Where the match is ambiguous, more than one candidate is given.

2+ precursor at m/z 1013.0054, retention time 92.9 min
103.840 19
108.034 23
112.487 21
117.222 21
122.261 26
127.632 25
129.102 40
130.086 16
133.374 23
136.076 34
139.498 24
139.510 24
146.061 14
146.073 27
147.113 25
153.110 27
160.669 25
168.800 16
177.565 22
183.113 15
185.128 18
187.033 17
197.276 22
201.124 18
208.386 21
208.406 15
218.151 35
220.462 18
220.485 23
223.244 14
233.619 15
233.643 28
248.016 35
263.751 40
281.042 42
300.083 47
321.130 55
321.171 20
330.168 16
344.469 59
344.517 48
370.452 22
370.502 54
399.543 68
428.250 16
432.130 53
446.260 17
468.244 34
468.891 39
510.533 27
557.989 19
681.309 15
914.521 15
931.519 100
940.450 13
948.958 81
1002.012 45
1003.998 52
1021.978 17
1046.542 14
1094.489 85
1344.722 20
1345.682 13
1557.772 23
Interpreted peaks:
m/z 147.113: y_1 +K
m/z 218.151: y_2 +A
m/z 446.260: y_4 +EV
m/z 931.519: y_8
m/z 1046.542: y_9 +D
m/z 1344.722: y_12 +GQI
m/z 201.124: b_2 +IS
m/z 330.168: b_3 +E
m/z 681.309: b_6 +LSE(+21.98)
m/z 1094.489: b_10
m/z 129.102: y_1-H2O
m/z 130.086: y_1-NH3
m/z 428.250: y_4-H2O
m/z 183.113: b_2-H2O
m/z 1003.998: prec-H2O++
Candidate peptides:
* ISELSEGQIDTLRDEVAK + a sodium ion in place of a proton (+21.982 Da) (site open) (about even, 40%)
Precursor neutral mass: 2023.996 Da

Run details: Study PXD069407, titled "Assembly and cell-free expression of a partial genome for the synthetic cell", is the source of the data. PURE reactions (37 °C, 16 h) digested overnight with trypsin in ammonium bicarbonate; nano-LC C18 (50 cm, 105 min gradient) on Q Exactive Plus, data-dependent top-10 HCD. Cleavage enzyme: trypsin.